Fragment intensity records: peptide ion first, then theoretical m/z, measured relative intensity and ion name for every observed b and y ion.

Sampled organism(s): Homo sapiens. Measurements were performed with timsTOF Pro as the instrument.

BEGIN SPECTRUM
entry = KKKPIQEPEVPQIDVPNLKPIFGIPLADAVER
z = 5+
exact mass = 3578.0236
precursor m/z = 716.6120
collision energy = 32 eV
m/z | Intensity | label
1298.747 | 5 | b23(2+)
1177.694 | 23 | b10
1091.633 | 26 | b19(2+)
1040.573 | 32 | y10
1027.586 | 46 | b18(2+)
925.530 | 68 | y17(2+)
870.468 | 70 | y8
865.496 | 51 | b15(2+)
852.530 | 23 | b7
815.962 | 32 | b14(2+)
773.415 | 43 | y7
758.448 | 61 | b13(2+)
701.906 | 49 | b12(2+)
660.331 | 46 | y6
589.351 | 61 | b10(2+)
589.294 | 65 | y5
539.816 | 100 | b9(2+)
474.267 | 39 | y4
435.738 | 68 | y8(2+)
426.769 | 54 | b7(2+)
385.292 | 38 | b3
END SPECTRUM

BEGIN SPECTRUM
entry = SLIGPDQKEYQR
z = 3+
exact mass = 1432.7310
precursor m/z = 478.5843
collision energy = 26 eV
m/z | Intensity | label
1120.538 | 52 | y9
966.464 | 38 | y7
851.437 | 38 | y6
723.378 | 43 | y5
617.315 | 73 | y10(2+)
595.283 | 53 | y4
566.288 | 57 | b10(2+)
560.773 | 100 | y9(2+)
532.262 | 56 | y8(2+)
483.736 | 79 | y7(2+)
466.241 | 91 | y3
371.229 | 92 | b4
END SPECTRUM

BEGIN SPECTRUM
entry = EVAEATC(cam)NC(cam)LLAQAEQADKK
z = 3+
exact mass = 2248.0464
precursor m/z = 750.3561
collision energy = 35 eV
m/z | Intensity | label
1488.748 | 38 | y13
1214.674 | 57 | y11
1101.590 | 42 | y10
1060.509 | 43 | y19(2+)
1035.387 | 42 | b9
1010.975 | 36 | y18(2+)
988.506 | 54 | y9
975.456 | 26 | y17(2+)
917.469 | 46 | y8
910.935 | 100 | y16(2+)
875.417 | 51 | y15(2+)
875.356 | 45 | b8
789.410 | 31 | y7
718.373 | 23 | y6
607.841 | 87 | y11(2+)
589.330 | 76 | y5
551.299 | 8 | y10(2+)
500.235 | 51 | b5
494.757 | 44 | y9(2+)
461.272 | 42 | y4
429.198 | 80 | b4
390.235 | 70 | y3
275.208 | 86 | y2
END SPECTRUM

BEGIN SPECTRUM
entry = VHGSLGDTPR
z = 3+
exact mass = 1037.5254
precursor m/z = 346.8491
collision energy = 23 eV
m/z | Intensity | label
802.405 | 77 | y8
658.352 | 62 | y6
551.294 | 86 | b6
545.268 | 100 | y5
494.272 | 73 | b5
488.246 | 60 | y4
470.236 | 38 | y9(2+)
381.188 | 90 | b4
373.219 | 27 | y3
294.156 | 67 | b3
272.172 | 92 | y2
237.135 | 84 | b2
END SPECTRUM

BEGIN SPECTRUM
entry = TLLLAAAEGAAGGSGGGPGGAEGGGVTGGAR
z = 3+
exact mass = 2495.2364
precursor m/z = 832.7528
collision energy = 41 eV
m/z | Intensity | label
1514.694 | 29 | y20
1457.673 | 53 | y19
1313.619 | 14 | y17
1256.598 | 34 | y16
1199.576 | 37 | y15
1142.555 | 28 | y14
1045.502 | 25 | y13
988.481 | 54 | y12
957.438 | 24 | y25(2+)
931.459 | 54 | y11
921.920 | 28 | y24(2+)
911.520 | 16 | b10
860.422 | 29 | y10
840.483 | 44 | b9
783.461 | 37 | b8
757.851 | 56 | y20(2+)
731.379 | 100 | y9
700.829 | 41 | y18(2+)
674.358 | 46 | y8
657.313 | 59 | y17(2+)
654.419 | 44 | b7
628.803 | 66 | y16(2+)
617.337 | 55 | y7
600.292 | 47 | y15(2+)
583.381 | 54 | b6
571.781 | 94 | y14(2+)
560.315 | 44 | y6
512.344 | 46 | b5
461.247 | 44 | y5
441.307 | 91 | b4
360.199 | 51 | y4
328.223 | 75 | b3
215.139 | 39 | b2
END SPECTRUM

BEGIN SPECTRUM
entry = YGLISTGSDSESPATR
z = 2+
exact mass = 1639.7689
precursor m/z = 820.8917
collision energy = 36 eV
m/z | Intensity | label
1307.607 | 28 | y13
1197.527 | 59 | b12
1194.523 | 36 | y12
1110.495 | 56 | b11
1107.491 | 31 | y11
1006.444 | 100 | y10
981.452 | 63 | b10
949.422 | 37 | y9
894.420 | 60 | b9
862.390 | 65 | y8
747.363 | 59 | y7
692.361 | 48 | b7
660.331 | 90 | y6
635.340 | 82 | b6
534.292 | 66 | b5
531.289 | 77 | y5
447.260 | 69 | b4
444.257 | 43 | y4
347.204 | 79 | y3
334.176 | 83 | b3
221.092 | 71 | b2
END SPECTRUM

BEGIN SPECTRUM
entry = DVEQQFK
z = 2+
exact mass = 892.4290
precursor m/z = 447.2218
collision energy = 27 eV
m/z | Intensity | label
778.409 | 27 | y6
679.341 | 100 | y5
550.298 | 90 | y4
422.240 | 44 | y3
294.181 | 67 | y2
END SPECTRUM

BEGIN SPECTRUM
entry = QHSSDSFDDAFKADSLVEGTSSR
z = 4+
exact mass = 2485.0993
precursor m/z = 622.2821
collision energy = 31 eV
m/z | Intensity | label
1237.476 | 12 | b11
1121.543 | 2 | y11
1090.407 | 27 | b10
1050.506 | 14 | y10
1019.370 | 13 | b9
935.479 | 17 | y9
925.913 | 30 | b17(2+)
904.343 | 16 | b8
876.379 | 31 | b16(2+)
819.837 | 2 | b15(2+)
789.316 | 26 | b7
776.321 | 26 | b14(2+)
735.363 | 26 | y7
734.376 | 15 | y14(2+)
718.807 | 15 | b13(2+)
698.857 | 17 | y13(2+)
642.248 | 24 | b6
636.295 | 100 | y6
625.323 | 10 | y12(2+)
619.241 | 24 | b11(2+)
555.216 | 11 | b5
507.252 | 53 | y5
450.231 | 26 | y4
353.157 | 3 | b3
349.183 | 19 | y3
262.151 | 13 | y2
END SPECTRUM

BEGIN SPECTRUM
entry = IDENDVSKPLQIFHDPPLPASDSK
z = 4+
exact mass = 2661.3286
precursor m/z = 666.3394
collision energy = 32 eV
m/z | Intensity | label
1239.622 | 56 | b11
1163.569 | 38 | y11
1096.073 | 54 | y20(2+)
989.026 | 40 | y18(2+)
973.486 | 37 | b17(2+)
911.483 | 50 | y9
901.426 | 28 | b8
881.462 | 73 | y16(2+)
876.434 | 58 | b15(2+)
814.430 | 15 | y8
750.391 | 100 | b13(2+)
717.378 | 45 | y7
604.294 | 39 | y6
587.231 | 42 | b5
582.288 | 38 | y11(2+)
507.241 | 41 | y5
456.245 | 73 | y9(2+)
436.204 | 51 | y4
359.193 | 96 | y7(2+)
358.161 | 49 | b3
302.650 | 90 | y6(2+)
END SPECTRUM

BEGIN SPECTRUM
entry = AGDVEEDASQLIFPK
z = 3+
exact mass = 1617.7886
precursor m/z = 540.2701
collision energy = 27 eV
m/z | Intensity | label
1018.557 | 18 | y9
1002.401 | 19 | b10
874.342 | 3 | b9
832.493 | 33 | y7
787.310 | 18 | b8
745.461 | 32 | y6
716.273 | 41 | b7
617.402 | 69 | y5
601.246 | 62 | b6
504.318 | 46 | y4
472.204 | 38 | b5
452.269 | 46 | y8(2+)
416.750 | 44 | y7(2+)
391.234 | 100 | y3
373.234 | 49 | y6(2+)
343.161 | 25 | b4
244.166 | 68 | y2
244.093 | 20 | b3
END SPECTRUM

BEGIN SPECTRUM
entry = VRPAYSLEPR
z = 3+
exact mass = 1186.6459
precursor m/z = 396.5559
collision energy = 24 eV
m/z | Intensity | label
764.394 | 19 | y6
674.362 | 32 | b6
601.330 | 25 | y5
587.330 | 28 | b5
514.298 | 30 | y4
424.267 | 66 | b4
401.214 | 100 | y3
337.685 | 36 | b6(2+)
272.172 | 80 | y2
256.177 | 81 | b2
END SPECTRUM

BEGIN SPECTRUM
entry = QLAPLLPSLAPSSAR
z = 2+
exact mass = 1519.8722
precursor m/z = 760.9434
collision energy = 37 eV
m/z | Intensity | label
1346.768 | 23 | b14
1279.737 | 32 | y13
1208.700 | 40 | y12
1111.647 | 17 | y11
1004.614 | 13 | b10
998.563 | 12 | y10
933.577 | 7 | b9
885.479 | 100 | y9
788.426 | 69 | y8
733.461 | 16 | b7
701.394 | 29 | y7
636.408 | 54 | b6
588.310 | 28 | y6
523.324 | 23 | b5
517.273 | 26 | y5
410.240 | 25 | b4
313.187 | 92 | b3
242.150 | 30 | b2
END SPECTRUM

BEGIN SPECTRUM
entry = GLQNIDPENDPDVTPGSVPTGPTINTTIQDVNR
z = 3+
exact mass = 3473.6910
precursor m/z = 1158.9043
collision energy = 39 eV
m/z | Intensity | label
1428.744 | 66 | y13
1417.694 | 52 | y27(2+)
1407.639 | 24 | b13
1084.071 | 67 | y21(2+)
1034.537 | 100 | y20(2+)
984.013 | 57 | y19(2+)
946.495 | 37 | y8
867.421 | 46 | b8
863.460 | 92 | y16(2+)
813.926 | 59 | y15(2+)
714.876 | 74 | y13(2+)
641.325 | 56 | b6
631.316 | 72 | y5
526.298 | 73 | b5
413.214 | 47 | b4
299.171 | 76 | b3
END SPECTRUM